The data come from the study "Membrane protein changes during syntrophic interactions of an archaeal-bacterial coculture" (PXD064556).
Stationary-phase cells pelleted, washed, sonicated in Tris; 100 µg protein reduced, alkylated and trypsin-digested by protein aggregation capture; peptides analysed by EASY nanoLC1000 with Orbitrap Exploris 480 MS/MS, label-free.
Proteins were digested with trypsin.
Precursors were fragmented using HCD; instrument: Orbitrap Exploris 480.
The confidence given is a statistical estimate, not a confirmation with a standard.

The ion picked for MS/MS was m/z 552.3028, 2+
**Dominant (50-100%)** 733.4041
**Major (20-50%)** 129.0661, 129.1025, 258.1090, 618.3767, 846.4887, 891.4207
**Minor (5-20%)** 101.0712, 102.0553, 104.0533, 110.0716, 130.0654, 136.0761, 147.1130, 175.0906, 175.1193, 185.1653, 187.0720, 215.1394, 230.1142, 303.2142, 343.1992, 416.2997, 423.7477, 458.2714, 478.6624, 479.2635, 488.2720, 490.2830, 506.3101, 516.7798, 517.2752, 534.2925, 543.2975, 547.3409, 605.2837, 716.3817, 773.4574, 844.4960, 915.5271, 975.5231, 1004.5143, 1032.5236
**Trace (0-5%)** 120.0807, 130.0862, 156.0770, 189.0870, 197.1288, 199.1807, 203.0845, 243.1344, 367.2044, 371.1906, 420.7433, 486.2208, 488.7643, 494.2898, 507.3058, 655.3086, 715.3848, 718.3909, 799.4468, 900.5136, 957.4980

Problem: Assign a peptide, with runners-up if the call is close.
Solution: AGEIDAMIRK
Confidence: 0.99

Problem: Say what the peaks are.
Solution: y_1 +K at 147.1130, y_2 +R at 303.2142, y_3 +I at 416.2997, y_4 +M at 547.3409, y_5 +A at 618.3767, y_6 +D at 733.4041, y_6^2 at 367.2044, y_7 +I at 846.4887, y_7^2 at 423.7477, y_8 +E at 975.5231, y_8^2 at 488.2720, y_9^2 +G at 516.7798, b_2 +AG at 129.0661, b_3 +E at 258.1090, b_4 +I at 371.1906, b_5 +D at 486.2208, y_1-H2O at 129.1025, y_1-NH3 at 130.0862, y_6-NH3 at 716.3817, y_8-H2O^2 at 479.2635, a_2 at 101.0712, a_3 at 230.1142, a_4 at 343.1992, p-H2O^2 at 543.2975, int(AM-CO) at 175.0906, int(GE) at 187.0720, int(AM) at 203.0845, int(EI-CO) at 215.1394, int(EI) at 243.1344, imm(E) at 102.0553, imm(M) at 104.0533

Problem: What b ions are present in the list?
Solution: b2, b3, b4 and b5.

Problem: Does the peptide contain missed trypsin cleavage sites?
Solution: Total missed: 1 (after R9).

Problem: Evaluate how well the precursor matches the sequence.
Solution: We calculate m/z 552.2975, so the error is +9.6 ppm.